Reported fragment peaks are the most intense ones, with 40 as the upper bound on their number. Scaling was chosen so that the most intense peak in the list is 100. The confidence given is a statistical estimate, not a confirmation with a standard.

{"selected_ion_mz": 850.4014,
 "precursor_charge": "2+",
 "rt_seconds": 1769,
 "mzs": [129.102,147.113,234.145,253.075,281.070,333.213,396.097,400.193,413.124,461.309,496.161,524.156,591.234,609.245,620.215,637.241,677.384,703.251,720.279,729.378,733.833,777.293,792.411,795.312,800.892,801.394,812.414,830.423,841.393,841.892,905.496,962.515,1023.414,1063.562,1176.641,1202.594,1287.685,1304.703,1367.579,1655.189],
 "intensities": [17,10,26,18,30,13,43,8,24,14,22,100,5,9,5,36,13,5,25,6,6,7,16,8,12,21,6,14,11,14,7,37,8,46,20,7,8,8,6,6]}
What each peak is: y_1 (147.113), y_2 (234.145), y_3 (333.213), y_4 (461.309), y_6 (677.384), y_7 (792.411), y_8 (905.496), y_9 (962.515), y_10 (1063.562), y_11 (1176.641), y_12 (1304.703), b_2 (281.070), b_3 (396.097), b_4 (524.156), b_5 (637.241), b_7 (795.312), b_9 (1023.414), b_12 (1367.579), b_13++ (733.833), y_1-H2O (129.102), y_12-NH3 (1287.685), b_5-NH3 (620.215), b_6-H2O (720.279), b_7-H2O (777.293), a_2 (253.075), a_4 (496.161), a_5 (609.245), precursor-H2O++ (841.393), precursor-NH3++ (841.892)
Call: C[+39.9949]HDQLTGLDSEKVSK
Est. probability: 75%
Also possible: none close
Measured neutral mass: 1698.788 Da

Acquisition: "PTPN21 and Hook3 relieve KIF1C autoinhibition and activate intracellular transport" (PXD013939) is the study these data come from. The sample material stems from Homo sapiens. Recorded for this sample: material: purified recombinant KIF1C-GFP; treatment: none (KIF1C alone); salt: 500 mM NaCl. Protein digestion was performed with trypsin. For these measurements the instrument was Orbitrap Fusion.